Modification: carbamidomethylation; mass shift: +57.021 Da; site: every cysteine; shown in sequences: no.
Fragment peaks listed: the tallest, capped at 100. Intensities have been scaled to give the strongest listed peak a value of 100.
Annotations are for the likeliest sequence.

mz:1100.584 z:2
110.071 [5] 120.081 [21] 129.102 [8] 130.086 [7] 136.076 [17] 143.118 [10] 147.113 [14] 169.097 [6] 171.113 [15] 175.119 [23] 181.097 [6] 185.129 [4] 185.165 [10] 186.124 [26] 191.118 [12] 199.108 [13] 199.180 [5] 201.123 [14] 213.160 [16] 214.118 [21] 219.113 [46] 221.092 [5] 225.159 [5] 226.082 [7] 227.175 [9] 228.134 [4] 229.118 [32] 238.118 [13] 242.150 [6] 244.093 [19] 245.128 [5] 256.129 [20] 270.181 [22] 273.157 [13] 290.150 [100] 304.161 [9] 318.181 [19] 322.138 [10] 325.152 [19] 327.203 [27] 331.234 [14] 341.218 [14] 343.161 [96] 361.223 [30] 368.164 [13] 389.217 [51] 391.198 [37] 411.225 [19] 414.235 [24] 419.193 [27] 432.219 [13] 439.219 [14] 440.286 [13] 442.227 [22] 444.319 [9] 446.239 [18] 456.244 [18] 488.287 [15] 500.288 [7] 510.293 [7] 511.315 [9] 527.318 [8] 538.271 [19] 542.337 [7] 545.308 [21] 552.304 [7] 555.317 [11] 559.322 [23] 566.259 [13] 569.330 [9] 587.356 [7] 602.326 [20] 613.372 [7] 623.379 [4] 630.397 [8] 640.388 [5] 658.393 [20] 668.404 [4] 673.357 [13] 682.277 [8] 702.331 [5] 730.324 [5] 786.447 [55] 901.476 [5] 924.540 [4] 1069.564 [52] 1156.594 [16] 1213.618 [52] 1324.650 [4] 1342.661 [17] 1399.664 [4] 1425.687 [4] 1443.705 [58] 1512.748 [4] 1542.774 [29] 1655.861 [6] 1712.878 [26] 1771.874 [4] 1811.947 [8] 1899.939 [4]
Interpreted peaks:
175.12 y1 +R
304.16 y2 +E
432.22 y3 +Q
602.33 y5 +GL
673.36 y6 +A
786.45 y7 +L
901.48 y8 +D
1069.56 y10 +PA
1156.59 y11 +S
1213.62 y12 +G
1342.66 y13 +E
1443.71 y14 +T
1542.77 y15 +V
1712.88 y17 +GL
1811.95 y18 +V
219.11 b2 +AF
290.15 b3 +A
389.22 b4 +V
488.29 b5 +V
545.31 b6 +G
658.39 b7 +L
1655.86 b18
1324.65 y13-H2O
1425.69 y14-H2O
191.12 a2
361.22 a4
630.40 a7
143.12 int. AV-CO
169.10 int. PA
171.11 int. AV
185.13 int. LA
185.17 int. LV-CO
201.12 int. VT
213.16 int. LV
229.12 int. DL
238.12 int. SPA-H2O
242.15 int. LQ
256.13 int. SPA
270.18 int. AVV
318.18 int. FAV
327.20 int. AVVG
120.08 immonium F
Top candidate: AFAVVGLVTEGSPADLAGLQER (prob. 0.99)
Elemental formula: C97H158N26O32
Calculated mass: 2199.1535 Da
Cleavages seen: 19 of 21
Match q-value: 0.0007
Observed mass: 2199.153 Da
Residues the ladder does not order: A1-F2, P13-A14

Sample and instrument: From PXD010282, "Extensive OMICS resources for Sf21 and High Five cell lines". Species listed for the study: Spodoptera frugiperda and Trichoplusia ni. Sample conditions: strain: Sf21; material: cells; extract: tryptic peptides, high pH reversed-phase prefractionated; method: MaxQuant Andromeda peak list, HCD FTMS. Proteolysis was carried out with trypsin. The software merged each recognised isotope cluster into one peak at charge 1.